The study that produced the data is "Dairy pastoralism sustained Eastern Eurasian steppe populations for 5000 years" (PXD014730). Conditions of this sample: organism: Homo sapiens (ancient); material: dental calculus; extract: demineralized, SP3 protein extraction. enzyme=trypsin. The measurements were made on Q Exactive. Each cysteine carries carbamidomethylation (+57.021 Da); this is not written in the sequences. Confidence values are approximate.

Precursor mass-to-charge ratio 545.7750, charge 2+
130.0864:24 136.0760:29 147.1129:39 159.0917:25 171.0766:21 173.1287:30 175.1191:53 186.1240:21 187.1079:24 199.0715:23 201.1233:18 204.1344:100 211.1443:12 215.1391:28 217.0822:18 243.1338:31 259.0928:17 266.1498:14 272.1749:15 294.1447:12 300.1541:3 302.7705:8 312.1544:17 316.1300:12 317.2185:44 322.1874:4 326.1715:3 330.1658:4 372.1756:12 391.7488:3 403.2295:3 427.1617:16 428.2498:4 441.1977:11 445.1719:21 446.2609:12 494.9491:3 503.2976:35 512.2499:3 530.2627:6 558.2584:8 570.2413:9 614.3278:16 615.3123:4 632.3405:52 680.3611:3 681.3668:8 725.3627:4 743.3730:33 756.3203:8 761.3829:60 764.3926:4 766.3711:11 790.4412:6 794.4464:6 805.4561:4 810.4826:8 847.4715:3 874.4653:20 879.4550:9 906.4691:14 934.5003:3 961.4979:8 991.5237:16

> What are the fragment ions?
| m/z | ion |
|---|---|
| 130.09 | y1-NH3 |
| 147.11 | y1 |
| 159.09 | immonium W |
| 173.13 | int. SL-CO |
| 186.12 | y2-H2O |
| 187.11 | y2-NH3 |
| 199.07 | b2-H2O |
| 201.12 | int. SL |
| 204.13 | y2 |
| 215.14 | int. LE-CO |
| 217.08 | b2 |
| 243.13 | int. LE |
| 259.09 | int. EE |
| 312.15 | b3-H2O |
| 316.13 | int. EW |
| 317.22 | y3 |
| 330.17 | b3 |
| 372.18 | int. LEE |
| 427.16 | int. EEW-H2O |
| 441.20 | b4-H2O |
| 445.17 | int. EEW |
| 503.30 | y4 |
| 558.26 | int. LEEW |
| 570.24 | b5-H2O |
| 614.33 | y5-H2O |
| 615.31 | y5-NH3 |
| 632.34 | y5 |
| 743.37 | y6-H2O |
| 756.32 | b6-H2O |
| 761.38 | y6 |
| 874.47 | y7 |
| 961.50 | y8 |

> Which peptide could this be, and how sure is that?
ESLEEWIGK (99%)

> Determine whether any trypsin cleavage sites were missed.
Zero.

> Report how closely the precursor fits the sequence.
The calculated m/z comes out at 545.7744, for an error of +1.1 ppm.